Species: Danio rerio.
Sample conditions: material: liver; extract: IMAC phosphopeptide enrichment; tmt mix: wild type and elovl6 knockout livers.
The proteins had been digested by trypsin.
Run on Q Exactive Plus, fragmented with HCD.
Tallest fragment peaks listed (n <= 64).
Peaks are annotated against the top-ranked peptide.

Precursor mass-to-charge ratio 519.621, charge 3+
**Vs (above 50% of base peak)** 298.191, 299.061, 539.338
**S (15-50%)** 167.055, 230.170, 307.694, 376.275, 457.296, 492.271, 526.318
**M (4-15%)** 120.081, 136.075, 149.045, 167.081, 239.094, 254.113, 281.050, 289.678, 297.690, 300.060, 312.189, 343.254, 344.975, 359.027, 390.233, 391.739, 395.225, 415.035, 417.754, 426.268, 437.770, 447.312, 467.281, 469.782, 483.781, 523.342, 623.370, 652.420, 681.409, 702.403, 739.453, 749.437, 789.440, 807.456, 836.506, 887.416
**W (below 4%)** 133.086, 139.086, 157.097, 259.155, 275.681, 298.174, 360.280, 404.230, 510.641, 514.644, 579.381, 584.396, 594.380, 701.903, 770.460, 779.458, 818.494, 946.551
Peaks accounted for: [(539.338, "y2"), (376.275, "y1"), (526.318, "b3-H3PO4"), (230.170, "cleaved tag"), (457.296, "b2"), (739.453, "y4"), (652.420, "y3"), (136.075, "imm. Y"), (395.225, "PPSI internal"), (623.370, "b4-H3PO4"), (343.254, "b1"), (807.456, "b6-H3PO4"), (836.506, "y5"), (887.416, "b6-H2O"), (467.281, "y6++"), (818.494, "y5-H2O"), (298.174, "PSI internal")]
Ranked matches:
1. [TMT6plex]-LNS[Phospho]PPSIYK[TMT6plex] (very high, 99%)
Calculated monoisotopic mass: 1555.8417 Da | Explained intensity: 37% | Cleavages seen: 8 of 8 | From protein: Fibronectin type III domain containing 3Ba isoform X1 (fndc3ba, A0AC58H3P1) | Position in protein: 202-210 | Taxon: Danio rerio | Measured neutral mass: 1555.841 Da